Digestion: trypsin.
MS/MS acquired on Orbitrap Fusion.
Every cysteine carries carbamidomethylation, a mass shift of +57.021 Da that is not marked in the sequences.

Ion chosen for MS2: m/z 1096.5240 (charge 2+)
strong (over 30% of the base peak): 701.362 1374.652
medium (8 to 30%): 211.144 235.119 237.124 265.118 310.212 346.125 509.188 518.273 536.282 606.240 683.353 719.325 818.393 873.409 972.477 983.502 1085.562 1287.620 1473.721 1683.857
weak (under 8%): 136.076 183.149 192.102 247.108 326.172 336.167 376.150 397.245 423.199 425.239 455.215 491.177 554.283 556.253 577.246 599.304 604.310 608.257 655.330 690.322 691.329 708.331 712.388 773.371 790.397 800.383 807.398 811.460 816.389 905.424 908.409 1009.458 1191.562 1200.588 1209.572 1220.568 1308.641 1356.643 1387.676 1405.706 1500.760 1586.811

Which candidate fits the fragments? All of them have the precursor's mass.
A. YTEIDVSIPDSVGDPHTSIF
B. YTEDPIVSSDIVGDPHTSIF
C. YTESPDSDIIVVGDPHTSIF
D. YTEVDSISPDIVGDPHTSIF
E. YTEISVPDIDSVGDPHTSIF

Candidate B, YTEDPIVSSDIVGDPHTSIF. Matched fragment ions of the b and y series: 7 for A, 19 for B, 8 for C, 10 for D and 10 for E.

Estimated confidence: almost certain, 99%
Peak identities:
136.08: imm(Y)
183.15: internal PI-CO
211.14: internal PI
235.12: internal PH
237.12: a2
247.11: b2-H2O
265.12: b2
310.21: internal PIV
326.17: internal DPI
336.17: internal PHT
346.13: internal TED
376.15: b3-H2O
397.25: internal PIVS
423.20: internal PHTS
425.24: internal DPIV
455.22: internal EDPI
491.18: b4-H2O
509.19: b4
536.28: internal PHTSI
599.30: internal PIVSSD
604.31: y5
606.24: b5
683.35: y6-H2O
691.33: a6
701.36: y6
719.33: b6
790.40: a7
800.38: b7-H2O
816.39: y7
818.39: b7
873.41: y8
905.42: b8
972.48: y9
1085.56: y10
1200.59: y11
1220.57: b11
1287.62: y12
1356.64: y13-H2O
1374.65: y13
1473.72: y14
1586.81: y15
1683.86: y16